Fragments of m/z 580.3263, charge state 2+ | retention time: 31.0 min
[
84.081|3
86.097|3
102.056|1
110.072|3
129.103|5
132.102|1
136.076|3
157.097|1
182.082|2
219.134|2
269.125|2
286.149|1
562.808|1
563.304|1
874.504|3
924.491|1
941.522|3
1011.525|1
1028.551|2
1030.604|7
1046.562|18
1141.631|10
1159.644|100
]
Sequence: ERKERLESL, probability 0.85; alternatively ERAVSRLESL, probability 0.15
Molecular formula: C48H86N16O17
Calculated monoisotopic mass: 1158.6357 Da
Matched intensity: 74%
Protein's organism: Homo sapiens
Observed mass: 1158.638 Da
Ion assignments, assuming the first: 132.102: y1, 219.134: y2, 874.504: y7, 1030.604: y8, 286.149: b2, 941.522: b7, 1028.551: b8, 269.125: b2-NH3, 924.491: b7-NH3, 1011.525: b8-NH3, 102.056: a1, 1159.644: parent, 84.081: Imm-K-NH3, 86.097: Imm-L/I

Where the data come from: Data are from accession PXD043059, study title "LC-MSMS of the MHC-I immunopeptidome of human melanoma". Organism(s): Homo sapiens. Tissue or cell lysis in CHAPS buffer, MHC I immunoprecipitation with W6/32 antibody beads, acid elution, C18 stage-tip peptide isolation; nanoLC-MS/MS on Orbitrap (Q Exactive HF / HF-X), positive mode, data-dependent acquisition. Conditions of this sample: extract: MHC class I immunoprecipitated peptides. There was no protease digestion in this experiment.